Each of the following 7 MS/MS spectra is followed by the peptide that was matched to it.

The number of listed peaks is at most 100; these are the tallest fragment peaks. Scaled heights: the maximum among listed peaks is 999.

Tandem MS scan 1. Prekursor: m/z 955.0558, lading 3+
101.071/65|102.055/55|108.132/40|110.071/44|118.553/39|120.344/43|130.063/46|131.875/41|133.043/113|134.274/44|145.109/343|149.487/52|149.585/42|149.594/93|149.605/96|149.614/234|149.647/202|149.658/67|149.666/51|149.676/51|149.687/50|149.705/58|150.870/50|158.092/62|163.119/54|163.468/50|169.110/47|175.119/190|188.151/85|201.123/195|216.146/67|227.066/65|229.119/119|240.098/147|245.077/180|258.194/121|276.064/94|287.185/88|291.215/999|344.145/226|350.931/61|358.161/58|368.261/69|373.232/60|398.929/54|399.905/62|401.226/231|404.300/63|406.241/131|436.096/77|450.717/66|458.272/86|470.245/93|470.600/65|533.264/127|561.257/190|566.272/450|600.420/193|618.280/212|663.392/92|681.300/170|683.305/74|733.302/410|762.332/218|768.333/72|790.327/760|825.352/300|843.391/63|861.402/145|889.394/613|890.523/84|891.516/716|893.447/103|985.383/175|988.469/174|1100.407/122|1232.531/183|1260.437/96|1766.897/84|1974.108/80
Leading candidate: (+144.10)-AANC(+57.02)GN(+0.98)GVVEDLEQC(+57.02)DC(+57.02)GSDC(+57.02)DK(+144.10) as its M+1 isotope
Confidence: 90%
Also possible: nothing close
Share of listed intensity explained: 65%
Fragment ions: 101.07 -> imm Q | 102.06 -> imm E | 133.04 -> imm C(cam) | 145.11 -> intact tag | 188.15 -> a1 | 201.12 -> int. VE-CO | 216.15 -> b1 | 227.07 -> int. ED-H2O | 229.12 -> int. VE | 245.08 -> int. ED | 276.06 -> int. C(+57.02)D | 287.19 -> b2 | 291.22 -> y1 | 344.15 -> int. VED | 358.16 -> int. EDL | 373.23 -> a3 | 401.23 -> b3 | 406.24 -> y2 | 436.10 -> int. C(+57.02)DC(+57.02) | 533.26 -> a4 | 561.26 -> b4 | 566.27 -> y3 | 618.28 -> b5 | 681.30 -> y4 | 733.30 -> b6 | 762.33 -> a7 | 768.33 -> y5 | 790.33 -> b7 | 825.35 -> y6 | 861.40 -> a8 | 889.39 -> b8 | 985.38 -> y7 | 988.47 -> b9 | 1100.41 -> y8 | 1232.53 -> b11 | 1260.44 -> y9

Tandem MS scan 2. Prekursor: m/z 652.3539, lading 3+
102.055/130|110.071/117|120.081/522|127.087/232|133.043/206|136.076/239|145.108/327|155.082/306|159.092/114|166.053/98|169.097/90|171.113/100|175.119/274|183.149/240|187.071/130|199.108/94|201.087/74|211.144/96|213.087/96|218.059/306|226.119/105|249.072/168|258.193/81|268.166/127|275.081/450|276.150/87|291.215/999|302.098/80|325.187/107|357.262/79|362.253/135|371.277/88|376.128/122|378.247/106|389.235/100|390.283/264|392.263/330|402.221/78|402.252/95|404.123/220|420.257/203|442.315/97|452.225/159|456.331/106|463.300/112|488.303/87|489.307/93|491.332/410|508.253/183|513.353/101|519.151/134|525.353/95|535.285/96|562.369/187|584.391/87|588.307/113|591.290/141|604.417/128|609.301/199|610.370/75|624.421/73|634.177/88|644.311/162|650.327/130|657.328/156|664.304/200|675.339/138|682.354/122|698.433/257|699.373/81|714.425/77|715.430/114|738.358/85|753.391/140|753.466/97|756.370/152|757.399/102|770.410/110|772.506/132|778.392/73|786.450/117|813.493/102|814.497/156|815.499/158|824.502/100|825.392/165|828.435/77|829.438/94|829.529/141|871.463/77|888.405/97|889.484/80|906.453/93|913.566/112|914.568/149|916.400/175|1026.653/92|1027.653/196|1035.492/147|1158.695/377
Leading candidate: (+144.10)-AWWSLTPTSSMATVK(+144.10) as its M+1 isotope
Confidence: 98%
Also possible: nothing close
Share of listed intensity explained: 19%
Fragment ions: 145.11 -> intact tag | 159.09 -> imm W | 291.22 -> y1 | 390.28 -> y2 | 491.33 -> y3 | 562.37 -> y4 | 588.31 -> b3 | 657.33 -> b4-H2O | 675.34 -> b4 | 770.41 -> b5-H2O | 871.46 -> b6-H2O
Likely co-fragmented peptide: (+144.10)-TFDTFC(+57.02)PLGPALVTK(+144.10) [z=3] - 392.26 -> y2 | 508.25 -> b3 | 604.42 -> y4 | 609.30 -> b4 | 756.37 -> b5 | 772.51 -> y6 | 829.53 -> y7 | 916.40 -> b6

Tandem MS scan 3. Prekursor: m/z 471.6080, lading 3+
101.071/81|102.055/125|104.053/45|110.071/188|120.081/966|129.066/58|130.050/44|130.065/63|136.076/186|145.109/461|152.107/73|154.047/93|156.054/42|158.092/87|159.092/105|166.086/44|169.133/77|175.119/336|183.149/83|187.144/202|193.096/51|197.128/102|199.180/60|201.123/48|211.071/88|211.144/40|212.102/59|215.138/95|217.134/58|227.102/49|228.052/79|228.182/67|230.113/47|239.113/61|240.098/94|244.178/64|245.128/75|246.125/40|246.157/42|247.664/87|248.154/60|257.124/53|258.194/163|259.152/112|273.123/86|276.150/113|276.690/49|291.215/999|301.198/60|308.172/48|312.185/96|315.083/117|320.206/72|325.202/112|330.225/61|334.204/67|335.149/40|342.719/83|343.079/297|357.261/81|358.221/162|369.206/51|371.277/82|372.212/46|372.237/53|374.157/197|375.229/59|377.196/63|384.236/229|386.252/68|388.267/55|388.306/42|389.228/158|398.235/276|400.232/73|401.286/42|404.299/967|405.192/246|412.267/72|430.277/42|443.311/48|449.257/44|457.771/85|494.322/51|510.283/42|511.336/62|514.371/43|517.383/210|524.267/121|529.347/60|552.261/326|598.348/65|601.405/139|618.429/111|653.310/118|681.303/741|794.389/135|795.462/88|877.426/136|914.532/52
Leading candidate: (+144.10)-MEFELTLLK(+144.10) as its M+1 isotope
Confidence: 99%
Also possible: nothing close
Share of listed intensity explained: 50%
Fragment ions: 102.06 -> imm E | 104.05 -> imm M | 120.08 -> imm F | 145.11 -> intact tag | 187.14 -> int. LT-CO | 197.13 -> int. LT-H2O | 215.14 -> int. LT | 248.15 -> a1 | 276.15 -> b1 | 291.22 -> y1 | 377.20 -> a2 | 404.30 -> y2 | 405.19 -> b2 | 517.38 -> y3 | 524.27 -> a3 | 552.26 -> b3 | 601.41 -> y4-NH3 | 618.43 -> y4 | 653.31 -> a4 | 681.30 -> b4 | 794.39 -> b5 | 877.43 -> b6-H2O

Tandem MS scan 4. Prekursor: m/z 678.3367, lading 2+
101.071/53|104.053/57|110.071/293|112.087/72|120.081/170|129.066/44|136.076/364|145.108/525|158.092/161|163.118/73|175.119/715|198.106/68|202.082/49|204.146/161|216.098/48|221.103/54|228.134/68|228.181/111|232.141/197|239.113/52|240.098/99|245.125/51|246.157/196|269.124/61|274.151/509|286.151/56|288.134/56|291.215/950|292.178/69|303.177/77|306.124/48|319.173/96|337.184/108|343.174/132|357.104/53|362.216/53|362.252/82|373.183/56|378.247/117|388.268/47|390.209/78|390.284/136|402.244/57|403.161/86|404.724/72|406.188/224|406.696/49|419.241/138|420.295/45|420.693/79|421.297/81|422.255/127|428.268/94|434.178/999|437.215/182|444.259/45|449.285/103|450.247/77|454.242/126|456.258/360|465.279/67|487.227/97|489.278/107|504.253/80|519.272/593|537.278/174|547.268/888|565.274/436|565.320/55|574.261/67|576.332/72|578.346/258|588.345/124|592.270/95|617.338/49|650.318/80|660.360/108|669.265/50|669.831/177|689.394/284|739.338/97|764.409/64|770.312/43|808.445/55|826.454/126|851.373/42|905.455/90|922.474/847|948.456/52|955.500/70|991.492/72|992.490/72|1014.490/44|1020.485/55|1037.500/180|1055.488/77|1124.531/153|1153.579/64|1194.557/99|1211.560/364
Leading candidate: (+144.10)-SSN(+0.98)GTFINSQR
Confidence: 99%
Also possible: nothing close
Share of listed intensity explained: 27%
Fragment ions: 101.07 -> imm Q | 112.09 -> imm R-NH3 | 120.08 -> imm F | 145.11 -> intact tag | 158.09 -> y1-NH3 | 175.12 -> y1 | 204.15 -> a1 | 232.14 -> b1 | 286.15 -> y2-NH3 | 303.18 -> y2 | 319.17 -> b2 | 373.18 -> y3-NH3 | 390.21 -> y3 | 487.23 -> y4-NH3 | 504.25 -> y4 | 574.26 -> b5-H2O | 592.27 -> b5 | 617.34 -> y5 | 739.34 -> b6 | 764.41 -> y6 | 905.46 -> y8-NH3 | 922.47 -> y8 | 948.46 -> b8-H2O | 1037.50 -> y9 | 1124.53 -> y10

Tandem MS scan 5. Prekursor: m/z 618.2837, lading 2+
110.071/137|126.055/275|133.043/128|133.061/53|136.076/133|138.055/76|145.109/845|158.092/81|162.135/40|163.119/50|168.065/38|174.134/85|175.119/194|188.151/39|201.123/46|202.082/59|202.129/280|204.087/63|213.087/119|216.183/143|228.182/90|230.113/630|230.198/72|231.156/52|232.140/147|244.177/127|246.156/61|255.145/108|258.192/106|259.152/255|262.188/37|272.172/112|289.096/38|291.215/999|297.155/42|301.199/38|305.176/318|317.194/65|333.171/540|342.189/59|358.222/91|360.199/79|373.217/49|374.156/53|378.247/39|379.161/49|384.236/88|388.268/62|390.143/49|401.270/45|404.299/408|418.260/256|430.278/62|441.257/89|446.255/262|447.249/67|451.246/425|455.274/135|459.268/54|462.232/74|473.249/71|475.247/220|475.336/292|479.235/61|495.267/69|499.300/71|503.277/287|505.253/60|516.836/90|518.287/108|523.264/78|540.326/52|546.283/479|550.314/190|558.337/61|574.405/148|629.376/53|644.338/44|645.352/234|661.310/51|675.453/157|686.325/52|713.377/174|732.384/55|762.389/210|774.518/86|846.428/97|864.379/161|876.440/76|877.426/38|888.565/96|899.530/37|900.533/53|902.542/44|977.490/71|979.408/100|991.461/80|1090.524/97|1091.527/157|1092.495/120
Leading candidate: (+144.10)-IGC(+57.02)AVSNC(+57.02)PN
Confidence: 99%
Also possible: nothing close
Share of listed intensity explained: 23%
Peptide ends: one end was not made by the enzyme
Fragment ions: 133.04 -> imm C(cam) | 133.06 -> y1 | 145.11 -> intact tag | 213.09 -> y2-NH3 | 230.11 -> y2 | 230.20 -> a1 | 258.19 -> b1 | 390.14 -> y3 | 447.25 -> a3 | 475.25 -> b3 | 518.29 -> a4 | 546.28 -> b4 | 645.35 -> b5 | 732.38 -> b6 | 846.43 -> b7

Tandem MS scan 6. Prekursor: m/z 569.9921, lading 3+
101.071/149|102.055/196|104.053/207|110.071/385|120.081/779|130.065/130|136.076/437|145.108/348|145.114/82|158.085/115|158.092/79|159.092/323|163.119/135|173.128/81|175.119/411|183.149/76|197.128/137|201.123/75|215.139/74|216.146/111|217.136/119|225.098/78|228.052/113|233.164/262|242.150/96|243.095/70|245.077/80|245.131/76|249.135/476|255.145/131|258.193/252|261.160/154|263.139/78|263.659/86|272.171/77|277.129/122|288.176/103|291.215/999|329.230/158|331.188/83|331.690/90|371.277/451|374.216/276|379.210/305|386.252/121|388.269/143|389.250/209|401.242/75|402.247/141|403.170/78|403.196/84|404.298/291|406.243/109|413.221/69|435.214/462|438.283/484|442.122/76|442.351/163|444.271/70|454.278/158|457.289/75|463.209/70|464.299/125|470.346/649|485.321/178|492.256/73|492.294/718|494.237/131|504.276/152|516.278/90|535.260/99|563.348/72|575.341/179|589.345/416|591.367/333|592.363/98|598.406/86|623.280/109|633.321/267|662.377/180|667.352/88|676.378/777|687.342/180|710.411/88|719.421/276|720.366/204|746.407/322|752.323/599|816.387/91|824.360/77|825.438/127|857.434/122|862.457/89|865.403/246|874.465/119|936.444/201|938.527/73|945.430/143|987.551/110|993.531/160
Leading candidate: (+144.10)-AYIVQLQIEDLTR as its M+2 isotope
Confidence: 99%
Also possible: nothing close
Share of listed intensity explained: 24%
Fragment ions: 101.07 -> imm Q | 102.06 -> imm E | 136.08 -> imm Y | 145.11 -> intact tag | 158.09 -> y1-NH3 | 175.12 -> y1 | 216.15 -> b1 | 379.21 -> b2 | 389.25 -> y3 | 464.30 -> a3 | 492.29 -> b3 | 504.28 -> y4 | 591.37 -> b4 | 633.32 -> y5 | 719.42 -> b5 | 746.41 -> y6 | 857.43 -> y7-NH3 | 874.47 -> y7 | 987.55 -> y8

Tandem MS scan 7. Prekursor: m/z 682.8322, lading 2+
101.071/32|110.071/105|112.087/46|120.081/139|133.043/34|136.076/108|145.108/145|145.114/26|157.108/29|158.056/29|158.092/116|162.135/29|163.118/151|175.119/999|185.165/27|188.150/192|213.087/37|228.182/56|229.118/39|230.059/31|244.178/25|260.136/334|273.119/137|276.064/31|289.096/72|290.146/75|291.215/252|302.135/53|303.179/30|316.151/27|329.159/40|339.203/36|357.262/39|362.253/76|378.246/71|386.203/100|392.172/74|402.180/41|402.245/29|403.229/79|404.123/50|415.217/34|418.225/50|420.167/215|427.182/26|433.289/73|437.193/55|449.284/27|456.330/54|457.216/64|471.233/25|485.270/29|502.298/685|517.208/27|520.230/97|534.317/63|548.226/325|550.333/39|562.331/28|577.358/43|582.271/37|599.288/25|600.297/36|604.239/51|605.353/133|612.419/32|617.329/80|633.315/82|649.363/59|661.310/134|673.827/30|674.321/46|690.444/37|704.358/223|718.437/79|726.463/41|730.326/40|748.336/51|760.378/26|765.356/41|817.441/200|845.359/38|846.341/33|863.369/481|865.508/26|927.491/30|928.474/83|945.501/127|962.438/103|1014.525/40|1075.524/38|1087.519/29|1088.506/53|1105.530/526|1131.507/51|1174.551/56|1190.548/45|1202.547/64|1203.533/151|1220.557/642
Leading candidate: (+144.10)-N(+0.98)C(+57.02)QLSDVLDR
Confidence: 99%
Also possible: nothing close
Share of listed intensity explained: 63%
Fragment ions: 101.07 -> imm Q | 112.09 -> imm R-NH3 | 133.04 -> imm C(cam) | 145.11 -> intact tag | 157.11 -> y1-H2O | 158.09 -> y1-NH3 | 175.12 -> y1 | 229.12 -> int. LD | 260.14 -> b1 | 273.12 -> y2-NH3 | 289.10 -> int. C(+57.02)Q | 290.15 -> y2 | 302.14 -> int. SDV | 316.15 -> int. LSD | 386.20 -> y3-NH3 | 392.17 -> a2 | 402.18 -> int. C(+57.02)QL | 403.23 -> y3 | 415.22 -> int. LSDV | 420.17 -> b2 | 485.27 -> y4-NH3 | 502.30 -> y4 | 520.23 -> a3 | 548.23 -> b3 | 600.30 -> y5-NH3 | 617.33 -> y5 | 633.32 -> a4 | 661.31 -> b4 | 673.83 -> p-H2O++ | 674.32 -> p-NH3++ | 704.36 -> y6 | 730.33 -> b5-H2O | 748.34 -> b5 | 817.44 -> y7 | 845.36 -> b6-H2O | 846.34 -> b6-NH3 | 863.37 -> b6 | 927.49 -> y8-H2O | 928.47 -> y8-NH3 | 945.50 -> y8 | 962.44 -> b7 | 1075.52 -> b8 | 1087.52 -> y9-H2O | 1088.51 -> y9-NH3 | 1105.53 -> y9 | 1190.55 -> b9

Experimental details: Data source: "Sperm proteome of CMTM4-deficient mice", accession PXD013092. Species of origin: Mus musculus. Enzymatic digestion was performed using trypsin. Data were collected on Q Exactive.